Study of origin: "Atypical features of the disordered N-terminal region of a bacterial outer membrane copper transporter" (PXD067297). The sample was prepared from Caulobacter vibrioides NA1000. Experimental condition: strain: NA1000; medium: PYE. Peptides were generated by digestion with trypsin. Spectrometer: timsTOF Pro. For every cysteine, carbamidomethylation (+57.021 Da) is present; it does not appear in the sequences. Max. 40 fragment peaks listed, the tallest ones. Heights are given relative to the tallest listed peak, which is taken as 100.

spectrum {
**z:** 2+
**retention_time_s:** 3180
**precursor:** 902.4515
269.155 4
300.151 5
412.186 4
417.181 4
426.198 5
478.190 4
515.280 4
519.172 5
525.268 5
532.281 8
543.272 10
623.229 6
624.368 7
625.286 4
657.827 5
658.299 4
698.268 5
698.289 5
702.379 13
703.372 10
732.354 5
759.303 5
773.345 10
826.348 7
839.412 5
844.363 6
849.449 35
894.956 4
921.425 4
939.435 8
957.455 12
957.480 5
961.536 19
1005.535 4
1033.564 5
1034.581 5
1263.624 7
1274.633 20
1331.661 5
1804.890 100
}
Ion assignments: 1005.535 -> y9 | 1274.633 -> y12 | 1331.661 -> y13 | 657.827 -> y13-NH3++ | 939.435 -> b10-H2O
Top hit: LVEMGPGDGTLMSDLLR
Estimated confidence: uncertain, 60%
Precursor neutral mass: 1802.888 Da
Likely interfering peptide: AGSVDLDDAIFGIDEIR [z=2] - 702.379 -> y6 | 844.363 -> b9 | 849.449 -> y7 | 957.455 -> b10 | 1033.564 -> y9 | 1263.624 -> y11